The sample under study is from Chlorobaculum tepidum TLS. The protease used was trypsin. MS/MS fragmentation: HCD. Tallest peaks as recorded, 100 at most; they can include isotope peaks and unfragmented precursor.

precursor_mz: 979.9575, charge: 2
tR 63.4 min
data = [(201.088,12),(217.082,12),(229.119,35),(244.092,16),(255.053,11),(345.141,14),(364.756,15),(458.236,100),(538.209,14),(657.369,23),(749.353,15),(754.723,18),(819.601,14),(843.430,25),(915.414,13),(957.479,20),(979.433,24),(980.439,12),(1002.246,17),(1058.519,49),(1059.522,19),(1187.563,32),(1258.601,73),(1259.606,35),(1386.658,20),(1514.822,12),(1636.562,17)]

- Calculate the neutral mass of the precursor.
  Result 1957.900 Da; calc: (m/z − 1.00728) × 2.

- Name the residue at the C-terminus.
  D = aspartate.

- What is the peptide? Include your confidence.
  #1 LDTDQQAETNGEAKPARD, very strong

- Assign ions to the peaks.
  458.236 -> y4+, 1258.601 -> y12+, 1058.519 -> y10+, 1259.606 -> y12+ iso1, 229.119 -> b2+, 1187.563 -> y11+, 843.430 -> y8+, 657.369 -> y6+, 1386.658 -> y13+, 957.479 -> y9+, 1059.522 -> y10+ iso1, 244.092 -> int. DQ, 749.353 -> y14-NH3++, 345.141 -> int. TDQ, 217.082 -> int. DT, 201.088 -> int. AE

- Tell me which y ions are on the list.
  y4, y6, y8, y9, y10, y11, y12 and y13.

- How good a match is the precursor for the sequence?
  The theoretical m/z is 979.9561, which gives an error of +1.4 ppm.